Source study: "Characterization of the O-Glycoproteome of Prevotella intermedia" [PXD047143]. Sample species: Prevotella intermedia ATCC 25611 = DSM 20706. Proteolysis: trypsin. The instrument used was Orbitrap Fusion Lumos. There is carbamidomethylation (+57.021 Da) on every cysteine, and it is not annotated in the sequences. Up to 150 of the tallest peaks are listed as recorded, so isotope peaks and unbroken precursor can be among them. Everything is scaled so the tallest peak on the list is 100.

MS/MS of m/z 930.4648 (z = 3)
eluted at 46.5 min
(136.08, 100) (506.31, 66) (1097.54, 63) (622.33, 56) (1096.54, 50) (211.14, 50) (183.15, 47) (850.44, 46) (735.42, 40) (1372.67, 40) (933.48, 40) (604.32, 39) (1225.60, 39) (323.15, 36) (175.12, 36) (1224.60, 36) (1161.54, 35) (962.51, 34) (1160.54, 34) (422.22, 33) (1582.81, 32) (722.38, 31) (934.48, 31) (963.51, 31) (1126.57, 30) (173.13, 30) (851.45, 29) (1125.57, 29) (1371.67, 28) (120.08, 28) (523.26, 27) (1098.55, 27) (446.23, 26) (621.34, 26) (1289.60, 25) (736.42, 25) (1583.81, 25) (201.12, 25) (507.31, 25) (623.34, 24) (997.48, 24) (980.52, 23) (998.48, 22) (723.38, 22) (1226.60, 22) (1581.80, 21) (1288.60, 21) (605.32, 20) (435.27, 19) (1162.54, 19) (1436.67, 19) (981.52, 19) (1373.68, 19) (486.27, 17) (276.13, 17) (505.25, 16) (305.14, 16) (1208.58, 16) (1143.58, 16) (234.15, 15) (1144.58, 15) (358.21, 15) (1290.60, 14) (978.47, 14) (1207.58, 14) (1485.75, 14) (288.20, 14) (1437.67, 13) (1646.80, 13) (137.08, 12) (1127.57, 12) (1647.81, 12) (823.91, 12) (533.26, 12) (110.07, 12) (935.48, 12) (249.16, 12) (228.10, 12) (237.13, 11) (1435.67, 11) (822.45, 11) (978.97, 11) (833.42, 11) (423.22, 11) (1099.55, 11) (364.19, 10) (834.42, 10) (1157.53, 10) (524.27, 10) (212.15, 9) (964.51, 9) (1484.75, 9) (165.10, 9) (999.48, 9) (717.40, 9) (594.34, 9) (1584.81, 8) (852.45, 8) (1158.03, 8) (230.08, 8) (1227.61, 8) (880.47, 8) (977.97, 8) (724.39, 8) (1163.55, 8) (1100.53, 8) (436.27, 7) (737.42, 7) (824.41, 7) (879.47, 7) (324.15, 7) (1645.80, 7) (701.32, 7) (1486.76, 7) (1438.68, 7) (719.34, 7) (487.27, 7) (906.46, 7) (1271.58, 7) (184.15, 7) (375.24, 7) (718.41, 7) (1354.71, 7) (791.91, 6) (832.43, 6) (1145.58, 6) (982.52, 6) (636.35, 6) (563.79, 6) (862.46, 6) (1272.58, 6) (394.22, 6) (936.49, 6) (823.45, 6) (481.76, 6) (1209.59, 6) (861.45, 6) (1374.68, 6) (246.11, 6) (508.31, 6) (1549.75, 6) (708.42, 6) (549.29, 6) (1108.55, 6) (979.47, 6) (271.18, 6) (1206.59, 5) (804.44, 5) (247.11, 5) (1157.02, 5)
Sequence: GQHVTVISGTYPLFQYM(+15.99)QTDAFIR picked at isotope +1
Confidence: 90%
Modifications: oxidation on M17; Intensity explained: 86%
Marked peaks:
- imm. H, 110.07
- imm. F, 120.08
- imm. Y, 136.08
- imm. Y iso1, 137.08
- y1, 175.12
- PL-CO internal, 183.15
- PL-CO internal iso1, 184.15
- PL internal, 211.14
- PL internal iso1, 212.15
- SGT-H2O internal, 228.10
- HV internal, 237.13
- SGT internal, 246.11
- y2-NH3, 271.18
- FQ internal, 276.13
- y2, 288.20
- b3-H2O, 305.14
- b3, 323.15
- b3 iso1, 324.15
- PLF internal, 358.21
- a4, 394.22
- b4, 422.22
- b4 iso1, 423.22
- y3, 435.27
- y3 iso1, 436.27
- b10-H2O 2+, 481.76
- PLFQ internal, 486.27
- PLFQ internal iso1, 487.27
- b5-H2O, 505.25
- y4, 506.31
- y4 iso1, 507.31
- y4 iso2, 508.31
- b5, 523.26
- b5 iso1, 524.27
- a6, 594.34
- b6-H2O, 604.32
- b6-H2O iso1, 605.32
- y5, 621.34
- b6, 622.33
- b6 iso1, 623.34
- b7-H2O, 717.40
- b7-H2O iso1, 718.41
- y6, 722.38
- y6 iso1, 723.38
- y6 iso2, 724.39
- b7, 735.42
- b7 iso1, 736.42
- b7 iso2, 737.42
- b8-H2O, 804.44
- b8, 822.45
- b8 iso1, 823.45
- y7-H2O, 832.43
- y7-NH3, 833.42
- y7-NH3 iso1, 834.42
- y7, 850.44
- y7 iso1, 851.45
- y7 iso2, 852.45
- b9-H2O, 861.45
- b9-H2O iso1, 862.46
- b9, 879.47
- b9 iso1, 880.47
- y8-CH4SO, 933.48
- y8-CH4SO iso1, 934.48
- y8-CH4SO iso2, 935.48
- y8-CH4SO iso3, 936.49
- b10-H2O, 962.51
- b10-H2O iso1, 963.51
- b10-H2O iso2, 964.51
- b10, 980.52
- b10 iso1, 981.52
- b10 iso2, 982.52
- y8, 997.48
- y8 iso1, 998.48
- y8 iso2, 999.48
- y9-CH4SO, 1096.54
- y9-CH4SO iso1, 1097.54
- y9-CH4SO iso2, 1098.55
- y9-CH4SO iso3, 1099.55
- b11-H2O, 1125.57
- b11-H2O iso1, 1126.57
- b11-H2O iso2, 1127.57
- b11, 1143.58
- b11 iso1, 1144.58
- b11 iso2, 1145.58
- y9, 1160.54
- y9 iso1, 1161.54
- y9 iso2, 1162.54
- y9 iso3, 1163.55
- y10-CH4SO, 1224.60
- y10-CH4SO iso1, 1225.60
- y10-CH4SO iso2, 1226.60
- y10-CH4SO iso3, 1227.61
- y10-NH3, 1271.58
- y10-NH3 iso1, 1272.58
- y10, 1288.60
- y10 iso1, 1289.60
- y10 iso2, 1290.60
- y11-CH4SO, 1371.67
- y11-CH4SO iso1, 1372.67
- y11-CH4SO iso2, 1373.68
- y11-CH4SO iso3, 1374.68
- y11, 1435.67
- y11 iso1, 1436.67
- y11 iso2, 1437.67
- y11 iso3, 1438.68
- y12-CH4SO, 1484.75
- y12-CH4SO iso1, 1485.75
- y12-CH4SO iso2, 1486.76
- y13-CH4SO, 1581.80
- y13-CH4SO iso1, 1582.81
- y13-CH4SO iso2, 1583.81
- y13-CH4SO iso3, 1584.81
- y13, 1645.80
- y13 iso1, 1646.80
- y13 iso2, 1647.81
Further peaks fit a co-eluting peptide: TVYLDAGDPTDRYFTNIQWSPDSK, 3+, precursor 930.44. Ions: b2 201.12, y2 234.15, b3 364.19, y4 446.23, y5 533.26, y6 719.34